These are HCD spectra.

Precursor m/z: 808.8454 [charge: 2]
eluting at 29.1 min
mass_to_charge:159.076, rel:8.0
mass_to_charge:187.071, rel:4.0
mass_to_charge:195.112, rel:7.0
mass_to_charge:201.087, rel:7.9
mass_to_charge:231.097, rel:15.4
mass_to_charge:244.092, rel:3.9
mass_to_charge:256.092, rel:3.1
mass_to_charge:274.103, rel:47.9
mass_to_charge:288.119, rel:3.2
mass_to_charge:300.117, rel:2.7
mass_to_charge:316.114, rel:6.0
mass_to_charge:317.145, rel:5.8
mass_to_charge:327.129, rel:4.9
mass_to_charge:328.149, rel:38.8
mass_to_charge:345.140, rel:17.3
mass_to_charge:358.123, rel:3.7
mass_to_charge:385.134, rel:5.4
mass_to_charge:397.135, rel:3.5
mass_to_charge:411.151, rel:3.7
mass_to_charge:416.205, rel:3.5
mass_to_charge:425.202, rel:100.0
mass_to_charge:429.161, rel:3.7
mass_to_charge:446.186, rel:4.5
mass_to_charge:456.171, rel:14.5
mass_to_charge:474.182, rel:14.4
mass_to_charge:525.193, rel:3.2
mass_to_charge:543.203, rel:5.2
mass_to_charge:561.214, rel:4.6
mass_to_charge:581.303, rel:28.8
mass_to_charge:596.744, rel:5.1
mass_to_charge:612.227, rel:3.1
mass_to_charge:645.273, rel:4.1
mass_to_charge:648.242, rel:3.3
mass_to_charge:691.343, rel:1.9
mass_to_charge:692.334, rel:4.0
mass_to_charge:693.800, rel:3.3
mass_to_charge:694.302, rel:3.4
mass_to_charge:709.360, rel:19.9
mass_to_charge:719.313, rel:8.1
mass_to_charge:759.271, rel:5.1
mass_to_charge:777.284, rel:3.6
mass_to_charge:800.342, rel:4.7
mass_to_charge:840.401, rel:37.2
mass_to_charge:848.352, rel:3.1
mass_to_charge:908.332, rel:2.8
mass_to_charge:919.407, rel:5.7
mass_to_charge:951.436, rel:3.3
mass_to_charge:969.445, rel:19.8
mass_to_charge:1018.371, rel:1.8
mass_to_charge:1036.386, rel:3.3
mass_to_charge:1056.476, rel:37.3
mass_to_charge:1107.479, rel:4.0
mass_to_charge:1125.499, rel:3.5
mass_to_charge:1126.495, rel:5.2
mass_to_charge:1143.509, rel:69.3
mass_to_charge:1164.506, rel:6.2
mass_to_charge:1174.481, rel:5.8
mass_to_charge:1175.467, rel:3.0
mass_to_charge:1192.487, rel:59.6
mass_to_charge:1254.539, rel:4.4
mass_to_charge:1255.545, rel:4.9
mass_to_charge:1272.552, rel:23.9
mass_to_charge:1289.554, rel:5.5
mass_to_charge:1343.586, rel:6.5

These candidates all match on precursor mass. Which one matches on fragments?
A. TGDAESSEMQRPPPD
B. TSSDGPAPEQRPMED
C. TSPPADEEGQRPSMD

TGDAESSEMQRPPPD, candidate A. A count of matched b and y ions gives 24 for A, 1 for B and 1 for C.

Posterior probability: 99%
Fragment annotation: y2 231.097, y3 328.149, y4 425.202, y5 581.303, y6 709.360, y7 840.401, y8 969.445, y9 1056.476, y10 1143.509, y11 1272.552, y12 1343.586, b2 159.076, b3 274.103, b4 345.140, b5 474.182, b6 561.214, b7 648.242, b8 777.284, b9 908.332, b10 1036.386, b11 1192.487, b11(2+) 596.744, b12(2+) 645.273, b13(2+) 693.800, y6-NH3 692.334, y8-H2O 951.436, y10-H2O 1125.499, y11-H2O 1254.539, b3-H2O 256.092, b4-H2O 327.129, b5-H2O 456.171, b6-H2O 543.203, b8-H2O 759.271, b10-H2O 1018.371, b11-H2O 1174.481, b11-NH3 1175.467, a4 317.145, a5 446.186, internal DA 187.071, internal PP 195.112, internal AE 201.087, internal GDA 244.092, internal AES 288.119, internal DAE 316.114, internal MQR 416.205, b13(2+) 13C 694.302, y11-H2O 13C 1255.545